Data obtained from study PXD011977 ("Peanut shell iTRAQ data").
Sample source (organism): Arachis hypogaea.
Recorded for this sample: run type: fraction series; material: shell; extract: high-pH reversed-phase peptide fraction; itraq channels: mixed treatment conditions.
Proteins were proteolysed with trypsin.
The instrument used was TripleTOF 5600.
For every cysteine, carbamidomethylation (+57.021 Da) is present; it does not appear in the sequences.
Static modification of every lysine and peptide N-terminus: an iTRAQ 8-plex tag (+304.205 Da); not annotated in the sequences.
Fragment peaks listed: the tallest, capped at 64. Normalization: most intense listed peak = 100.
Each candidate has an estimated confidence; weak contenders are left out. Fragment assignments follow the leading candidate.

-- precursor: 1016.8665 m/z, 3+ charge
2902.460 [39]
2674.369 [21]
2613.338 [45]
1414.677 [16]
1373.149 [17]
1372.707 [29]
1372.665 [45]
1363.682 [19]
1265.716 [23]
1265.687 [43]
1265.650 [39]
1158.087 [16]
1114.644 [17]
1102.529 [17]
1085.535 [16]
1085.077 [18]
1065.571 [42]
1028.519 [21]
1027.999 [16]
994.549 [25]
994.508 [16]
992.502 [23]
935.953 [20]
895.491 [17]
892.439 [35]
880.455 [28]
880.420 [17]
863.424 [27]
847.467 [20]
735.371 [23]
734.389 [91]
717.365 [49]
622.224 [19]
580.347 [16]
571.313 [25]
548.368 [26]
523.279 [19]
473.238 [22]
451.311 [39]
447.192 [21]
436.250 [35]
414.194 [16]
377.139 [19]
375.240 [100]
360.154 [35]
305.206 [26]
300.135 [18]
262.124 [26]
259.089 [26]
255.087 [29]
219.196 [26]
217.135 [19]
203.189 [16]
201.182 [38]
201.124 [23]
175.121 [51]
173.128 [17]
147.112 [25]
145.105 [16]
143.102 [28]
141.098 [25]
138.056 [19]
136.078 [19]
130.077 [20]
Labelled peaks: 175.121 -> y1+ +R | 375.240 -> y3+ +SL | 734.389 -> y6+ +PFD | 847.467 -> y7+ +L | 994.549 -> y8+ +F | 1065.571 -> y9+ +A | 1265.687 -> y11+ +SL | 1028.519 -> y18++ | 1085.077 -> y19++ +I | 2613.338 -> y23+ | 436.250 -> b1+ +M | 523.279 -> b2+ +S | 880.455 -> b5+ +VEE | 892.439 -> b13++ | 935.953 -> b14++ +S | 992.502 -> b15++ +L | 1158.087 -> b18++ +AFL | 2674.369 -> b21+ +PFD | 473.238 -> y4-NH3+ | 717.365 -> y6-NH3+ | 1363.682 -> y12-NH3+ | 1372.665 -> b22-NH3++ | 173.128 -> int(SL-CO) | 201.124 -> int(SL) | 360.154 -> int(PFD)
Interpretation: MSVEEIRDFIGSDSLAFLPFDSLR
Match probability: 99%
Next best: none
PTMs: only the fixed ones | Molecular formula: C130[13C]7H214N33[15N]O42S | Calculated monoisotopic mass: 3047.5581 Da | Precursor error: +6.4 ppm | Bond coverage: 12 of 23 | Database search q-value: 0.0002 | Observed mass: 3047.578 Da | Order taken from the database: V3-E5, R7-D13, P19-D21, S22-L23